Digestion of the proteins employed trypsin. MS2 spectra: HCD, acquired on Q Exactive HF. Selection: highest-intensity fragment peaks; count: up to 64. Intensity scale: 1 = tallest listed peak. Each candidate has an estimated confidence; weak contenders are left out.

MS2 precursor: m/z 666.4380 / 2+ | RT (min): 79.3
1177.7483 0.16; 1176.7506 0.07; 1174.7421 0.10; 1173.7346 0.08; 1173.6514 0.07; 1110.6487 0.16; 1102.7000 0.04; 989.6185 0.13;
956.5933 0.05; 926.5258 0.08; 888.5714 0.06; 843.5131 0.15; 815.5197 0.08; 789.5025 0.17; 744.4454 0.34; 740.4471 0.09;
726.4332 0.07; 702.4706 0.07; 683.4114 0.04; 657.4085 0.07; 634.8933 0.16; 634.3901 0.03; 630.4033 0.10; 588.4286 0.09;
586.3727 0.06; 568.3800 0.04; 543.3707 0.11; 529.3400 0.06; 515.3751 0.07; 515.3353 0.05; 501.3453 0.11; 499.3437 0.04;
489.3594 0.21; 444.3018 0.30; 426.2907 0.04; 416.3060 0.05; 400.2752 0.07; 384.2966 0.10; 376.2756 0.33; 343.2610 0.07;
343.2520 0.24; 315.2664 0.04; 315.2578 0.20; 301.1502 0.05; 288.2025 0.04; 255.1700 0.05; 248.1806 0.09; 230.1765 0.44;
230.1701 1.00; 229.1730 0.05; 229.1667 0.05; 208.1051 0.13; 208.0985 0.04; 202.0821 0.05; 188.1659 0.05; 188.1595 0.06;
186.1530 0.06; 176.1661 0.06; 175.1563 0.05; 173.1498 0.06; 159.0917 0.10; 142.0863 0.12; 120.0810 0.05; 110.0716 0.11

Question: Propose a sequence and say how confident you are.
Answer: (tmt)-LTVSNVLK(tmt)
P(correct): 99%
Close rivals: -

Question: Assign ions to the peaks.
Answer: 230.1701 is intact tag, 301.1502 is int(VSN), 315.2578 is a1, 343.2520 is b1, 376.2756 is y1, 416.3060 is a2, 426.2907 is b2-18, 444.3018 is b2, 489.3594 is y2, 515.3751 is a3, 543.3707 is b3, 588.4286 is y3, 630.4033 is b4, 702.4706 is y4, 726.4332 is b5-18, 744.4454 is b5, 789.5025 is y5, 815.5197 is a6, 843.5131 is b6, 888.5714 is y6, 956.5933 is b7, 989.6185 is y7

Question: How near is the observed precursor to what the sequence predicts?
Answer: The calculated m/z equals 666.4368; accordingly, the error equals +1.8 ppm.